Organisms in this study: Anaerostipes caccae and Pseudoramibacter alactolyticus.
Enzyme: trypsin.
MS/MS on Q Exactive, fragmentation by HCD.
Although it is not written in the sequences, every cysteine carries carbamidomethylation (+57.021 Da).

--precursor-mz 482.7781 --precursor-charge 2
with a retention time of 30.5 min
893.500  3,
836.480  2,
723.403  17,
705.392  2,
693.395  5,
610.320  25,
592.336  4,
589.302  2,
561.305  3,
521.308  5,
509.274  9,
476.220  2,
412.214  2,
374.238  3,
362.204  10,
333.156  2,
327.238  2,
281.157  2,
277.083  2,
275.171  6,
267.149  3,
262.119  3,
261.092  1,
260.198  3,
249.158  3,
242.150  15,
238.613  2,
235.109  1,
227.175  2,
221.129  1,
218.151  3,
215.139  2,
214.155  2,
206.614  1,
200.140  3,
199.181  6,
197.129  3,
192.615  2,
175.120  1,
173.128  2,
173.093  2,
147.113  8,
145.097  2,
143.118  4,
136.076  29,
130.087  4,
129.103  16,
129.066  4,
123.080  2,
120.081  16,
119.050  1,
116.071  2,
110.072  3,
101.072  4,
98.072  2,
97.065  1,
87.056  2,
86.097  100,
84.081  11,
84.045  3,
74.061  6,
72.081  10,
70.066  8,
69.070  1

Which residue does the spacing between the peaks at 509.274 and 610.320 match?
The interval measures 101.046 and matches threonine (T), residue mass 101.048.

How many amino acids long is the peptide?
Peptide length = 10 residues.

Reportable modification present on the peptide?
The answer is no.

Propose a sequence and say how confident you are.
1) AGLLTFSGAK | 99%

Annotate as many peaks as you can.
147.113 y1 +K | 218.151 y2 +A | 275.171 y3 +G | 362.204 y4 +S | 509.274 y5 +F | 610.320 y6 +T | 723.403 y7 +L | 836.480 y8 +L | 893.500 y9 +G | 129.066 b2 +AG | 242.150 b3 +L | 129.103 y1-18 | 130.087 y1-17 | 705.392 y7-18 | 101.072 a2 | 214.155 a3 | 197.129 internal-LT-18 | 199.181 internal-LL-28 | 215.139 internal-LT | 227.175 internal-LL | 235.109 internal-FS | 74.061 immonium T | 84.081 immonium K-17 | 86.097 immonium L/I | 120.081 immonium F
Likely interfering peptide: AKEM(ox)IYTAFNIK (3+, m/z 482.26): 200.140 b2 | 260.198 y2 | 374.238 y3 | 476.220 b4 | 521.308 y4 | 589.302 b5 | 693.395 y6